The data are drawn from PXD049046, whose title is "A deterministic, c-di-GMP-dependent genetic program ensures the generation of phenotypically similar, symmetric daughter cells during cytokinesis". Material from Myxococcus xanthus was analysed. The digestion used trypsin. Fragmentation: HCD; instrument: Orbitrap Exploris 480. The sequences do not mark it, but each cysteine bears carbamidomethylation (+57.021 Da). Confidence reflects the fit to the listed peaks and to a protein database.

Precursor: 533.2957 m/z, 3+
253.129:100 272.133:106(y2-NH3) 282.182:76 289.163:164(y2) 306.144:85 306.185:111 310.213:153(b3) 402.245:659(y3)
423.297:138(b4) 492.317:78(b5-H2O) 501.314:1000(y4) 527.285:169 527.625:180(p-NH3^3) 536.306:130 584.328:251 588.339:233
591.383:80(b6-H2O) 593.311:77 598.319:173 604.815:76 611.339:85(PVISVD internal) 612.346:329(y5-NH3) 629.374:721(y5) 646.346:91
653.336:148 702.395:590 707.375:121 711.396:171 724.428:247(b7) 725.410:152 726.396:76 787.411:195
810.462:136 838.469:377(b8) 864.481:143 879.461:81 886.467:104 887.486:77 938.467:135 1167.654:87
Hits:
#1 LPVISVDNMQVINR | 0.99
Chemical formula: C69H120N20O21S; Precursor mass error: -0.3 ppm; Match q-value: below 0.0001; Order not shown by the fragments: L1-V3, S5-D7, N13-R14